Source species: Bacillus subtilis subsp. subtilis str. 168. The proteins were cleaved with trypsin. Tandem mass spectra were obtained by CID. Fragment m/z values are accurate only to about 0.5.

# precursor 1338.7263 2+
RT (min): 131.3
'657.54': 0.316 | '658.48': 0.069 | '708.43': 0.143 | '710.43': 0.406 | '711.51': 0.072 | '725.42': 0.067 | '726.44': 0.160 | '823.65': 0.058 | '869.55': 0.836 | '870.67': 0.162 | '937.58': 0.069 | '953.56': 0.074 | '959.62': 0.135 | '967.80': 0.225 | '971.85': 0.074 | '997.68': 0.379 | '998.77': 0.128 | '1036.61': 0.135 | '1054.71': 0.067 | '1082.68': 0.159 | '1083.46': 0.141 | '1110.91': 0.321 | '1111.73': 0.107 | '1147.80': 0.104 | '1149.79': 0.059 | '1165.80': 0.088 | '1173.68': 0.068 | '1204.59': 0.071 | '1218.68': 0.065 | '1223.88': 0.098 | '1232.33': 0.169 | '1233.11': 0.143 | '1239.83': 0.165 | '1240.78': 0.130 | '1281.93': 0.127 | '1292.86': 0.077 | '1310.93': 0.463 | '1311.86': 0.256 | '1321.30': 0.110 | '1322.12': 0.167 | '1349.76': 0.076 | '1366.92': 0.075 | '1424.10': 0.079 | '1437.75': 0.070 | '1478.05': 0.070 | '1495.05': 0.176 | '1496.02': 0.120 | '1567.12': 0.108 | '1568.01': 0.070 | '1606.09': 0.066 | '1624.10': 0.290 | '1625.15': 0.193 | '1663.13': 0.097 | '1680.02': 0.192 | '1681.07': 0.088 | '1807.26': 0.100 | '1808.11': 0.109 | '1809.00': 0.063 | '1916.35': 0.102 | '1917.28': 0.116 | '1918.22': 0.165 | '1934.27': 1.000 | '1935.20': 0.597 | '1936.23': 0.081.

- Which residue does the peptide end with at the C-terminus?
  Residue: lysine (K).

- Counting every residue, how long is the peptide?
  25 residues.

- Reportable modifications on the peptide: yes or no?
  Negative.

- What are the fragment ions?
  1934.27: y18, 869.55: y8, 1935.20: y18+i, 1310.93: y12, 997.68: y9, 1110.91: y10, 657.54: y6, 1624.10: y15, 1311.86: y12+i, 967.80: y18(2+), 1625.15: y15+i, 1680.02: b16, 1495.05: y14, 1232.33: y23(2+), 1239.83: y11, 870.67: y8+i, 726.44: b7-17, 1082.68: y20(2+), 1036.61: b10-17, 1240.78: y11+i, 998.77: y9+i, 1281.93: y24(2+), 1496.02: y14+i, 1808.11: b17, 1111.73: y10+i, 1165.80: b11-17, 1681.07: b16+i, 1424.10: y13, 1292.86: y12-18, 1349.76: b13-17, 1366.92: b13, 1437.75: b14, 1478.05: y14-17, 658.48: y6+i, 937.58: b9-17, 725.42: b7-18, 1606.09: y15-18, 1809.00: b17+i, 823.65: b8-17

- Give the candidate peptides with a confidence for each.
  NVGLETEPNVEAIAELKPDLIIGNK 99%